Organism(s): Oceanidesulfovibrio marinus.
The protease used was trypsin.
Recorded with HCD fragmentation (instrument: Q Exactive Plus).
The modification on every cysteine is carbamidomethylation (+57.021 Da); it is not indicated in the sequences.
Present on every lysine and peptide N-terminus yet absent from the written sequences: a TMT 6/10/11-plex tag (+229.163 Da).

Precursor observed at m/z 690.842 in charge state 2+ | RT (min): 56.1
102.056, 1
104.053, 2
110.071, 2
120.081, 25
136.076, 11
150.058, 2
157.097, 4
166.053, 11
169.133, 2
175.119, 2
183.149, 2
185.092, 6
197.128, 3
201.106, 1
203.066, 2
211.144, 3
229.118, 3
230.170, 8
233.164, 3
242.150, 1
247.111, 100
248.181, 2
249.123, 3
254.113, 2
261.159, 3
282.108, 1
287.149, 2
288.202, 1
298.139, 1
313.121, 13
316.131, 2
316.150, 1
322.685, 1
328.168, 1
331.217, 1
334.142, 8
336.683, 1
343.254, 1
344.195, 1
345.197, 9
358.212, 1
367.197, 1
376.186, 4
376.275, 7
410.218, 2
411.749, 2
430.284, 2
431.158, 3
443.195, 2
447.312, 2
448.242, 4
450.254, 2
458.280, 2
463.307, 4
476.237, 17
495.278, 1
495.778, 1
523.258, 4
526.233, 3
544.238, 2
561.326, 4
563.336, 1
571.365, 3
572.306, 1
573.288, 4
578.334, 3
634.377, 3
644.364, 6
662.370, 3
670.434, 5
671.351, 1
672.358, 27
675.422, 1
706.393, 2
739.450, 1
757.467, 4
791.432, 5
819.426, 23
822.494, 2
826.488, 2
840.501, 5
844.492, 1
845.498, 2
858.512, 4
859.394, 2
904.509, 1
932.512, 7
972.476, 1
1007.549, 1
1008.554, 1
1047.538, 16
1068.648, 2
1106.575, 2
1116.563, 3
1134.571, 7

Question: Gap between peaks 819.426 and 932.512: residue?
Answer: Gap of 113.086 observed, consistent with residue mass 113.084 for leucine or isoleucine (L/I).

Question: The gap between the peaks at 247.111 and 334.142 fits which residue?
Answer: They sit 87.031 apart, and that matches serine (S) (residue mass 87.032).

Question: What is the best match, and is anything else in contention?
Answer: DMPVFLDSPM, secure

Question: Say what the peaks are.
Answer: 150.058 y1 | 247.111 y2 | 334.142 y3 | 345.197 b1 | 476.237 b2 | 573.288 b3 | 672.358 b4 | 819.426 b5 | 932.512 b6 | 1047.538 b7 | 1134.571 b8 | 316.131 y3-H2O | 431.158 y4-H2O | 544.238 y5-H2O | 1116.563 b8-H2O | 448.242 a2 | 644.364 a4 | 791.432 a5 | 1106.575 a8 | 157.097 int SP-CO | 169.133 int PV-CO | 185.092 int SP | 197.128 int PV | 203.066 int DS | 229.118 int LD | 233.164 int FL-CO | 261.159 int FL | 298.139 int LDS-H2O | 316.150 int LDS | 328.168 int MPV | 344.195 int PVF | 376.186 int FLD | 572.306 int PVFLD | 104.053 imm(M) | 120.081 imm(F) | 230.170 cleaved tag